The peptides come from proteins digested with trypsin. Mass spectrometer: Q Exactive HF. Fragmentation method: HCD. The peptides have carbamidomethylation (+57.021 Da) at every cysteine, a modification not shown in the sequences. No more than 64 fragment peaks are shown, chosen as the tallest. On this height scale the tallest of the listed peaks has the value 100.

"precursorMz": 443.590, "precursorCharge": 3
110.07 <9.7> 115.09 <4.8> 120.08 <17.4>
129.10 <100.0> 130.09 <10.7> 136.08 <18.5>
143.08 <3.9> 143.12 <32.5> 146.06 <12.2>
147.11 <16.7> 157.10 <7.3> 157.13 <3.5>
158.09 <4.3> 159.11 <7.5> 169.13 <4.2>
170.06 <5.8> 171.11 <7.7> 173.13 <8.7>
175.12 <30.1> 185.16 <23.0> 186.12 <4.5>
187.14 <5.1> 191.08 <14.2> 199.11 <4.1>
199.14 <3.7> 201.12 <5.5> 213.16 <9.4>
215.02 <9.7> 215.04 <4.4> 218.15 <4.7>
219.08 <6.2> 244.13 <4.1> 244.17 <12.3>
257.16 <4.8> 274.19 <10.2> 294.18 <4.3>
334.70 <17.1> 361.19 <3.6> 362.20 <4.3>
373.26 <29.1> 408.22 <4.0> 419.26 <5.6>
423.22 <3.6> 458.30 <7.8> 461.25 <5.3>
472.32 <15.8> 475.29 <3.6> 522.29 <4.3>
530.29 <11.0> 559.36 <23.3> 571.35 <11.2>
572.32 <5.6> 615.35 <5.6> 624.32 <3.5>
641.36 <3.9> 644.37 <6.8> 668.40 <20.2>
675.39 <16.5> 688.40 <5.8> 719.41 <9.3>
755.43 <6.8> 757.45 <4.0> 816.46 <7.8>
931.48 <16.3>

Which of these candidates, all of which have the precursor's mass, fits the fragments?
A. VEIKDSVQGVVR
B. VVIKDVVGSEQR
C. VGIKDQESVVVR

It is C, VGIKDQESVVVR. Number of matched b and y ions: 4 for A, 3 for B and 12 for C.

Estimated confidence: 0.99
What each peak is:
175.12,y1 +R
274.19,y2 +V
373.26,y3 +V
472.32,y4 +V
559.36,y5 +S
688.40,y6 +E
816.46,y7 +Q
931.48,y8 +D
530.29,y9^2 +K
615.35,y11^2 +GI
157.10,b2 +VG
641.36,b6
158.09,y1-NH3
257.16,y2-NH3
129.10,a2